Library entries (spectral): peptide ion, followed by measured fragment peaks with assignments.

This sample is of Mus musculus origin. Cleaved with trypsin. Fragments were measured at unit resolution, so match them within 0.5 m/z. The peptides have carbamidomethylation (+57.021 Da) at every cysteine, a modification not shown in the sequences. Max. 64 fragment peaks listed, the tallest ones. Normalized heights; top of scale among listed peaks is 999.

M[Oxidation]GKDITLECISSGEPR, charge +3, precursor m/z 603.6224
102.11 : 181
110.09 : 222
120.05 : 160 [a1]
129.12 : 568
130.10 : 172
133.05 : 203
136.03 : 150
147.06 : 215
155.09 : 144
175.06 : 418 [y1]
183.09 : 190
187.14 : 189
200.19 : 236
213.15 : 162
215.14 : 212
227.21 : 159
246.21 : 210
253.06 : 244
255.14 : 258 [y2-NH3]
272.18 : 553 [y2]
273.20 : 159
378.12 : 184
384.45 : 196
387.13 : 144
439.23 : 184
448.17 : 173 [b4]
458.23 : 347 [y4]
490.34 : 167
497.09 : 157
510.38 : 337
524.41 : 201
525.45 : 167
531.95 : 197
533.11 : 176
543.53 : 157
545.32 : 389 [y5]
551.08 : 251
559.34 : 272
560.40 : 197
561.44 : 183
562.96 : 320
568.31 : 156
572.42 : 299
585.38 : 251
586.29 : 429
587.42 : 197
594.94 : 452
597.38 : 178
598.16 : 153
632.26 : 999 [y6]
633.37 : 355 [y6 iso1]
634.42 : 173
662.24 : 185 [b6]
745.42 : 263 [y7]
747.47 : 145
751.62 : 191
777.55 : 466
802.41 : 147
809.50 : 285
817.42 : 148
825.88 : 457
866.43 : 208
905.42 : 226 [y8]
979.42 : 192
Est. probability: 0.99

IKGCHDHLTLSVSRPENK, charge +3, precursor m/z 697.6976
110.11 : 172 [immonium H]
120.17 : 152
129.11 : 999 [y1-H2O]
130.08 : 117
175.11 : 112
225.19 : 104 [b2-NH3]
368.27 : 113
410.76 : 332
424.95 : 264 [b7(2+)]
458.40 : 127
467.35 : 383
470.19 : 174
475.52 : 183
481.38 : 156 [b8(2+)]
517.83 : 110
522.98 : 217
524.04 : 122
531.60 : 171
535.41 : 117
577.50 : 117
579.30 : 108 [b5-NH3 or b10-H2O(2+)]
600.17 : 110
607.31 : 151
609.48 : 217
617.38 : 131
623.23 : 125
624.38 : 112
626.37 : 108 [y5-NH3]
632.41 : 114
643.34 : 156 [y5]
644.34 : 132
654.24 : 125
657.73 : 123
660.19 : 194
665.50 : 245
670.40 : 106
679.34 : 104
680.39 : 117
681.52 : 132 [b12(2+)]
691.29 : 132
720.35 : 115
722.45 : 135
730.42 : 267 [y6]
746.40 : 130
747.43 : 107
781.40 : 121
788.45 : 146
795.53 : 169
808.51 : 106
816.98 : 121 [y14(2+)]
829.55 : 124 [y7]
848.43 : 144 [b7]
861.53 : 105
899.53 : 107 [y8-NH3]
902.47 : 109
916.53 : 634 [y8]
917.57 : 305 [y8 iso1]
925.74 : 509 [y16(2+)]
926.60 : 146
990.22 : 162
1029.57 : 312 [y9]
1030.65 : 191 [y9 iso1]
1130.65 : 292 [y10]
1131.60 : 151 [y10 iso1]
Est. probability: 0.99

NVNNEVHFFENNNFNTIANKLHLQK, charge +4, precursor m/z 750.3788
110.08 : 207 [immonium H]
120.10 : 350 [immonium F]
127.07 : 149
129.14 : 145 [y1-H2O]
141.08 : 253
169.09 : 205
186.15 : 999 [a2]
187.12 : 167
212.06 : 81
214.15 : 181 [b2]
229.11 : 163
242.19 : 79
257.18 : 122 [y2-H2O]
258.15 : 106
275.15 : 84 [y2]
358.18 : 187
388.28 : 107 [y3]
482.33 : 128
492.24 : 75
525.37 : 245 [y4]
533.02 : 91 [y9(2+)]
564.36 : 80
583.47 : 184 [y10(2+)]
594.32 : 138
606.38 : 77
623.55 : 93
638.43 : 133 [y5]
640.45 : 97 [y11(2+)]
677.53 : 132
680.35 : 72
713.28 : 96
714.48 : 111
722.46 : 84
724.48 : 81
741.37 : 84
766.51 : 112 [y6]
771.77 : 90
783.54 : 108
805.44 : 77
806.45 : 71
828.37 : 70 [y14(2+)]
880.62 : 165 [y7]
884.67 : 93
885.68 : 161
888.51 : 74
889.36 : 72
896.35 : 71
903.44 : 86
923.40 : 87
929.52 : 81 [y23(3+)]
933.83 : 180
951.67 : 368 [y8]
952.65 : 185 [y8 iso1]
966.08 : 129
975.22 : 76
982.30 : 80
1005.66 : 70
1064.77 : 130 [y9]
1088.26 : 98
1096.88 : 89 [y18(2+)]
1165.76 : 201 [y10]
1166.71 : 99 [y10 iso1]
1279.83 : 118 [y11]
1280.83 : 73 [y11 iso1]
Est. probability: 0.99

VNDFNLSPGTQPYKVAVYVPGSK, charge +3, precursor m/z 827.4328
120.13 : 158 [immonium F]
129.16 : 202 [y1-H2O]
130.13 : 81
136.10 : 76 [immonium Y]
155.13 : 83
169.16 : 123
186.15 : 58 [a2]
214.19 : 154 [b2]
216.14 : 58 [y2-H2O]
226.19 : 62
228.15 : 77
230.11 : 117
234.21 : 91 [y2]
235.15 : 87
242.13 : 77
262.16 : 63
267.12 : 64
291.19 : 63 [y3]
312.17 : 64 [b3-NH3]
318.36 : 131
329.19 : 257 [b3]
330.23 : 67
366.45 : 121
367.36 : 83
370.24 : 72 [y4-H2O]
377.18 : 127
384.24 : 121
388.29 : 999 [y4]
389.27 : 239 [y4 iso1]
431.26 : 76
471.21 : 58
487.33 : 101 [y5]
491.25 : 60
538.31 : 111
539.34 : 64
545.29 : 64
559.38 : 68
572.08 : 69
573.25 : 96 [b5-NH3]
600.53 : 60
650.38 : 81 [y6]
658.43 : 103
659.48 : 60
660.48 : 64
763.55 : 90
773.42 : 60 [b7-NH3]
820.48 : 91 [y8]
821.53 : 168 [p-H2O(3+)]
822.50 : 74
846.21 : 307 [y16(2+)]
847.03 : 93
871.57 : 59
874.40 : 62
875.16 : 59
889.70 : 195 [y17(2+)]
890.65 : 78
920.61 : 208
921.54 : 100
922.70 : 72
1045.36 : 68
1303.83 : 81
1304.72 : 58
1307.76 : 91 [y12]
1308.79 : 61 [y12 iso1]
Est. probability: 0.99

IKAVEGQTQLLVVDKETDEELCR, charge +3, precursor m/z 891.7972
129.11 : 999
130.10 : 77
136.04 : 79
143.13 : 52
171.04 : 69
175.11 : 80 [y1]
186.10 : 45
228.17 : 138
229.22 : 61
230.15 : 67
242.17 : 144 [b2]
244.08 : 46
299.24 : 47
313.23 : 93 [b3]
327.20 : 134
343.17 : 67
384.36 : 48 [a4]
412.34 : 49 [b4]
416.27 : 45
448.28 : 82 [y3]
456.26 : 66
457.37 : 51
478.34 : 57 [b9(2+)]
528.27 : 48
534.84 : 52 [b10(2+)]
541.34 : 51 [b5]
577.30 : 84 [y4]
590.47 : 77 [y9(2+)]
639.47 : 56
641.45 : 48
697.51 : 69 [y11(2+)]
706.39 : 226 [y5]
707.37 : 85 [y5 iso1]
714.36 : 48
821.36 : 99 [y6]
822.35 : 49 [y6 iso1]
827.44 : 65 [b8]
854.61 : 61
869.57 : 71
870.51 : 48
922.44 : 233 [y7]
923.51 : 127 [y7 iso1]
924.48 : 58
955.58 : 75 [b9]
956.51 : 53 [b9 iso1]
975.04 : 46
1051.47 : 203 [y8]
1052.48 : 92 [y8 iso1]
1067.59 : 72
1068.58 : 82 [b10]
1069.59 : 45 [b10 iso1]
1122.96 : 46
1179.52 : 166 [y9]
1180.62 : 113 [y9 iso1]
1181.74 : 102
1216.86 : 72 [y21(2+)]
1294.54 : 155 [y10]
1295.58 : 111 [y10 iso1]
1296.58 : 45
1393.71 : 140 [y11]
1394.62 : 104 [y11 iso1]
1492.71 : 76 [y12]
1493.69 : 54 [y12 iso1]
1605.88 : 59 [y13]
Est. probability: 0.99